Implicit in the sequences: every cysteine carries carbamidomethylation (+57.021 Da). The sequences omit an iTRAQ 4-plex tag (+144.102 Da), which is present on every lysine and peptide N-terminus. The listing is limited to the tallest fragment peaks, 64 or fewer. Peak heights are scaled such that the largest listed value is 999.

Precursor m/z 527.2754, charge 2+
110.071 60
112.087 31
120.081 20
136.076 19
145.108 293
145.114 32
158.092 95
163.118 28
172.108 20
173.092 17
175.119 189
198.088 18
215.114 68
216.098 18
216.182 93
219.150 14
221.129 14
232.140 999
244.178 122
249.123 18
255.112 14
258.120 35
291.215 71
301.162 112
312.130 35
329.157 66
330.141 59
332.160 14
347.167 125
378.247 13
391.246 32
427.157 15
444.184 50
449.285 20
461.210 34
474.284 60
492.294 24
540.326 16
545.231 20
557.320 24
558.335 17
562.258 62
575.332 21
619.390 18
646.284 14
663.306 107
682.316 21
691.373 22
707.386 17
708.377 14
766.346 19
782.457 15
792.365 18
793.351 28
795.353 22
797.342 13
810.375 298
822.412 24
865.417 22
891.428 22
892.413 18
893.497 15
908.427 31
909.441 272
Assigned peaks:
mz,ion
175.12,y1
347.17,y3
562.26,y5
232.14,b1
492.29,b3
707.39,b5
822.41,b6
158.09,y1-NH3
215.11,y2-NH3
329.16,y3-H2O
330.14,y3-NH3
545.23,y5-NH3
474.28,b3-H2O
198.09,internal SQ-H2O
216.10,internal SQ
112.09,imm(R-NH3)
120.08,imm(F)
145.11,tag ion
Ranked matches: {"SLFSQDGR": "50%"}
Neutral mass: 1052.536 Da

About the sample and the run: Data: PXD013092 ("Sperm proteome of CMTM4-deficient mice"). Species sampled: Mus musculus. Conditions of this sample: material: sperm; itraq mix: Cmtm4 knockout and wild type. Peptides were produced with trypsin as the protease. The peptides were measured on Q Exactive.